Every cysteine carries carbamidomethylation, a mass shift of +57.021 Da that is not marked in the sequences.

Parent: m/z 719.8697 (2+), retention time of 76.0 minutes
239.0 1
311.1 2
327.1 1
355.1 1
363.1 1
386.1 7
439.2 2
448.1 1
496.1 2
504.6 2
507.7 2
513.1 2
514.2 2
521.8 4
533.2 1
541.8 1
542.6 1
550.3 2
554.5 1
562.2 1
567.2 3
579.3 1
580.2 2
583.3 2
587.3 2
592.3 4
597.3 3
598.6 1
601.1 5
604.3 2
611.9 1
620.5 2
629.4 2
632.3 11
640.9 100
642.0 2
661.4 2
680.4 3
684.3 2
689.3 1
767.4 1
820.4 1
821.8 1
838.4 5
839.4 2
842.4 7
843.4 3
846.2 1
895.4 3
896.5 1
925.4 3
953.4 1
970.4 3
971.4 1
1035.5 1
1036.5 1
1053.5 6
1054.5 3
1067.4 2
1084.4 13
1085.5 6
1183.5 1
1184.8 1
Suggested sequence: ASPVNQKLSQFGY (confidence 99%)
Bonds covered: 7 of 12
From protein: Large ribosomal subunit protein uL13B (rpl1601, O42991)
Residues: 185-197
Species: Schizosaccharomyces pombe
Order not shown by the fragments: A1-S2, P3-V4, K7-L8, F11-Y13
Annotation:
239.0 1 unknown
311.1 2 unknown
327.1 1 unknown
355.1 1 unknown
363.1 1 unknown
386.1 7 y3+
439.2 2 unknown
448.1 1 unknown
496.1 2 unknown
504.6 2 unknown
507.7 2 unknown
513.1 2 unknown
514.2 2 unknown
521.8 4 unknown
533.2 1 unknown
541.8 1 unknown
542.6 1 unknown
550.3 2 unknown
554.5 1 unknown
562.2 1 unknown
567.2 3 unknown
579.3 1 unknown
580.2 2 b6-NH3+
583.3 2 unknown
587.3 2 unknown
592.3 4 unknown
597.3 3 b6+
598.6 1 unknown
601.1 5 y5+
604.3 2 unknown
611.9 1 unknown
620.5 2 unknown
629.4 2 unknown
632.3 11 y11-H2O++ or y11-NH3++
640.9 100 y11++
642.0 2 unknown
661.4 2 unknown
680.4 3 unknown
684.3 2 unknown
689.3 1 unknown
767.4 1 unknown
820.4 1 unknown
821.8 1 unknown
838.4 5 b8+
839.4 2 b8+ 13C
842.4 7 y7+
843.4 3 y7+ 13C
846.2 1 unknown
895.4 3 unknown
896.5 1 unknown
925.4 3 b9+
953.4 1 unknown
970.4 3 y8+
971.4 1 y8+ 13C
1035.5 1 unknown
1036.5 1 unknown
1053.5 6 b10+
1054.5 3 b10+ 13C
1067.4 2 unknown
1084.4 13 y9+
1085.5 6 y9+ 13C
1183.5 1 unknown
1184.8 1 unknown

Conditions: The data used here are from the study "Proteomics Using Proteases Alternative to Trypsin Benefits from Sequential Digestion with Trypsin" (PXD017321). Species: Schizosaccharomyces pombe OY26. Conditions of this sample: strain: oy26; material: whole cell lysate; extract: in-gel digest with GluC. Peptides were generated by digestion with Glu-C. Note that the data were acquired on LTQ Orbitrap Elite with CID fragmentation. The fragment scans are low resolution (about ±0.5 m/z).